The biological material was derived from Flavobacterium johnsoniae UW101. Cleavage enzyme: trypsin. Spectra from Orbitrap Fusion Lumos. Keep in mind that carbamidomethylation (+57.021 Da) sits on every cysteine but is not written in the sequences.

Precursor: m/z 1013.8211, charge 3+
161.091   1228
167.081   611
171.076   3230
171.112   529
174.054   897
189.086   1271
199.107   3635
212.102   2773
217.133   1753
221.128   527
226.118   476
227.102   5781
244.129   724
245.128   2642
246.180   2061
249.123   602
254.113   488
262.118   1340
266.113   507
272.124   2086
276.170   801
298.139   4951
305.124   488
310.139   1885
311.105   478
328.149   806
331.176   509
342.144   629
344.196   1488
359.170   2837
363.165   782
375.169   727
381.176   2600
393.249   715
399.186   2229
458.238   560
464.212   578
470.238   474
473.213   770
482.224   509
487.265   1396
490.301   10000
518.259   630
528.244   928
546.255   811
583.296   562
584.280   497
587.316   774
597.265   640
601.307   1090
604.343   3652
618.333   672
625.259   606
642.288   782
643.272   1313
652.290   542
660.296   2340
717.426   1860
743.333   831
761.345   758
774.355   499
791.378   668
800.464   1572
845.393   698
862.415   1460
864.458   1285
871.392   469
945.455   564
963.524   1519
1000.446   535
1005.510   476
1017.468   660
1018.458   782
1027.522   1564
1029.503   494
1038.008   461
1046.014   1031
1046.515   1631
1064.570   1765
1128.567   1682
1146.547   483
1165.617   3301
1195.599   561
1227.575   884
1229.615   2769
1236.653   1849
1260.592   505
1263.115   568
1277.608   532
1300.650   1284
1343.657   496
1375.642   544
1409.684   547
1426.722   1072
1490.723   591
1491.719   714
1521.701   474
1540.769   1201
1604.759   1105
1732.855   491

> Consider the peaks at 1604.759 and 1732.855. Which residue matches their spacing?
They sit 128.096 apart, and that matches lysine (K) (residue mass 128.095).

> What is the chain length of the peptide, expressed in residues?
The peptide has 26 residues.

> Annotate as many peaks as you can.
y2 +VK 246.180
y3 +F 393.249
y4 +P 490.301
y5 +N 604.343
y6 +I 717.426
y7 +M[Oxidation] 864.458
y8 +Y 1027.522
y9 +T 1128.567
y10 +T 1229.615
y11 +A 1300.650
y12 +W[Trp->Kynurenin] 1490.723
y13 +N 1604.759
y14 +K 1732.855
y17++ +PNF 1046.014
y23++ 1375.642
b2 +TS 189.086
y5-NH3 587.316
y7-CH4SO 800.464
y8-CH4SO 963.524
y9-CH4SO 1064.570
y10-CH4SO 1165.617
y11-CH4SO 1236.653
y12-CH4SO 1426.722
y13-CH4SO 1540.769
y23-CH4SO++ 1343.657
b2-H2O 171.076
b3-H2O 272.124
a2 161.091
int(PEA) 298.139
int(TPE-H2O) 310.139
int(TPE) 328.149
int(PFV) 344.196
int(FNP) 359.170
int(TFN) 363.165
int(M[Oxidation]IN) 375.169
int(TPEA) 399.186
int(NPFV) 458.238
int(W[Trp->Kynurenin]ATT) 464.212
int(FNPN) 473.213
int(PNFK) 487.265
int(PEATF) 546.255
int(PNFKN) 601.307
int(PEATFN) 660.296
int(PNFKNW[Trp->Kynurenin]) 791.378
y17++ isotope 1046.515
y12 isotope 1491.719

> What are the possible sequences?
TSTPEATFNPNFKNW[Trp->Kynurenin]ATTYM[Oxidation]INPFVK (0.90)

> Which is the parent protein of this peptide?
Porin (Fjoh_1779, A5FJ03), residues 331 to 356.